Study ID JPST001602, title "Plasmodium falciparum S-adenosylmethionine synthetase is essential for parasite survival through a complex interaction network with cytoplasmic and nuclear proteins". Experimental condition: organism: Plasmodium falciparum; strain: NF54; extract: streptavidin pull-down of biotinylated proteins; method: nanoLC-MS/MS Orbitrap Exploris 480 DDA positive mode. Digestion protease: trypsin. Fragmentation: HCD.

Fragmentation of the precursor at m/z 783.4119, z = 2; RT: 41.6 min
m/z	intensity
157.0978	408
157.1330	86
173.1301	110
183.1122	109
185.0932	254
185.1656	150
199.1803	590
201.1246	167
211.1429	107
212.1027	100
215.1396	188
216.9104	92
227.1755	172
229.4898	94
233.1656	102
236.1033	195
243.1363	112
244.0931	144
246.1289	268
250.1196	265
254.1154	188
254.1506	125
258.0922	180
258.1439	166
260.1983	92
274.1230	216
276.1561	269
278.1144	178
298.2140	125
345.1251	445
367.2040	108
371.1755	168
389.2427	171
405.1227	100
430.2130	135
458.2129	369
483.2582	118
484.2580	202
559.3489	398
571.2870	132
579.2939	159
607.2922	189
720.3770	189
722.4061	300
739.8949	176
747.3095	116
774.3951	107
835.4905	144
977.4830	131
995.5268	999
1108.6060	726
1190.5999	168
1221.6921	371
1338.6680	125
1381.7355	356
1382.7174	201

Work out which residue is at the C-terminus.
That is lysine (K).

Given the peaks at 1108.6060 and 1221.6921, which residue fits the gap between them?
The residue matching the gap of 113.0861 is leucine or isoleucine (L/I), residue mass 113.0841.

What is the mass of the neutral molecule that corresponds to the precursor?
1564.809 Da, found by subtracting 1.00728 from the m/z and multiplying the difference by 2.

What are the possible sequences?
SPC(+57.02)LLC(+57.02)LYGLIEK
Confidence: 0.99

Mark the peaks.
995.53 = y8, 1108.61 = y9, 199.18 = int(LL-28), 345.13 = b3, 157.10 = a2, 559.35 = y5, 1221.69 = y10, 458.21 = b4, 1381.74 = y11, 722.41 = y6, 276.16 = y2, 246.13 = int(C(+57.02)L-28), 185.09 = b2, 274.12 = int(C(+57.02)L), 484.26 = int(PC(+57.02)LL), 215.14 = int(IE-28), 258.09 = int(PC(+57.02)), 739.89 = y12^2, 227.18 = int(LL), 389.24 = y3, 371.18 = int(PC(+57.02)L), 258.14 = y2-18, 835.49 = y7, 430.21 = a4, 571.29 = b5, 243.14 = int(IE), 774.40 = prec-18^2

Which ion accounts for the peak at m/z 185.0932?
At m/z 185.0932: b2, corresponding to the first 2 residues (SP), charge 1+.

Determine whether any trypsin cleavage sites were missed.
Zero.

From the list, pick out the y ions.
y2, y3, y5, y6, y7, y8, y9, y10, y11 and y12.